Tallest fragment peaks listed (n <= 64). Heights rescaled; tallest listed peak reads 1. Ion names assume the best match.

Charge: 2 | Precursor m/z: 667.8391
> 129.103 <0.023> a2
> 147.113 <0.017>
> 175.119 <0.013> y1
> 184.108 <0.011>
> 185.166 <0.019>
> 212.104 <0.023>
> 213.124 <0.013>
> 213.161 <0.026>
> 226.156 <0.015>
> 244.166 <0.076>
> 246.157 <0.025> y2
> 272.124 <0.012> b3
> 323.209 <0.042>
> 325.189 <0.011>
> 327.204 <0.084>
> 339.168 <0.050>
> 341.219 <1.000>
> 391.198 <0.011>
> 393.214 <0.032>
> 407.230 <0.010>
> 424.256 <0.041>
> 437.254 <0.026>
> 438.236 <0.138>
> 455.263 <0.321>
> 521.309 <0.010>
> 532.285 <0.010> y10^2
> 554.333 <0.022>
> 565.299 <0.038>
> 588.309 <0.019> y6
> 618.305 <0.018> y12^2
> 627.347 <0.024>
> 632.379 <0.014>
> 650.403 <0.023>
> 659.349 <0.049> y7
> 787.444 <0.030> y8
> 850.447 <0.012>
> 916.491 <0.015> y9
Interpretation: VGDFEKAAAEAAR
Match confidence: probable
Could also be: none in contention
Mods: none
Monoisotopic mass: 1333.6626 Da
Bonds covered: 8 of 12
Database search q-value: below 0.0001
Order not fixed by the main ion series: G2-D3, A8-A11

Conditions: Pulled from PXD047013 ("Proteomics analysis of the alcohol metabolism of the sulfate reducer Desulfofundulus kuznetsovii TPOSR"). The sample was obtained from Desulfofundulus sp. TPOSR. Recorded for this sample: strain: TPOSR (DSM 110707); genome: GCF_011393055.1; material: cells; treatment: lactate (20 mM) as electron donor; time: mid-exponential phase. Proteins were proteolysed with trypsin. Acquisition: HCD on Orbitrap Exploris 480.